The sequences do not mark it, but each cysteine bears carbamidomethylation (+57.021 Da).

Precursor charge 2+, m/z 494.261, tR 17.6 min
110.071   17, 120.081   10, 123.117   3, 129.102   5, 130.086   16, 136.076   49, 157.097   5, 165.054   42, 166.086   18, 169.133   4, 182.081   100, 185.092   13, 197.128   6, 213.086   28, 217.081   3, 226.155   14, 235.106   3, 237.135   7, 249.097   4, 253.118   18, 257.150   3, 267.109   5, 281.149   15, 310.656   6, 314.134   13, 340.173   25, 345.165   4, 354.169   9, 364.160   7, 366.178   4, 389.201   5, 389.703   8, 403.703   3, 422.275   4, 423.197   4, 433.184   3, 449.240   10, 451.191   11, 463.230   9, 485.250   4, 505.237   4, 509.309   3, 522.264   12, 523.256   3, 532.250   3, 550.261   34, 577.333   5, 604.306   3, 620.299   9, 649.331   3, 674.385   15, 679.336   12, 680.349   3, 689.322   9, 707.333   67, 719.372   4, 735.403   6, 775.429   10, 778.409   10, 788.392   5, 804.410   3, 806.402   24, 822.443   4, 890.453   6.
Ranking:
1) PDTPKPVSF (99%)
Elemental formula: C46H70N10O14
Calculated monoisotopic mass: 986.5073 Da
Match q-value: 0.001
Protein: Cathelicidin antimicrobial peptide (CAMP, P49913)
Location: 71-79
Taxon: Homo sapiens
Observed mass: 986.507 Da
Peak annotations: 213.086 [b2+]; 166.086 [y1+]; 253.118 [y2+]; 674.385 [y6+]; 314.134 [b3+]; 185.092 [a2+]; 120.081 [imm F]; 775.429 [y7+]; 449.240 [y4+]; 890.453 [y8+]; 735.403 [b7+]; 577.333 [y5+]; 422.275 [PKPV internal]; 485.250 [precursor-H2O++]; 509.309 [PKPVS internal]; 235.106 [y2-H2O+]

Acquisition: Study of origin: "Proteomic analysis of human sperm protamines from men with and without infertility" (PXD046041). The sample was sourced from Homo sapiens. Enzyme used for proteolysis: chymotrypsin. The instrument in this experiment was Orbitrap Fusion Lumos.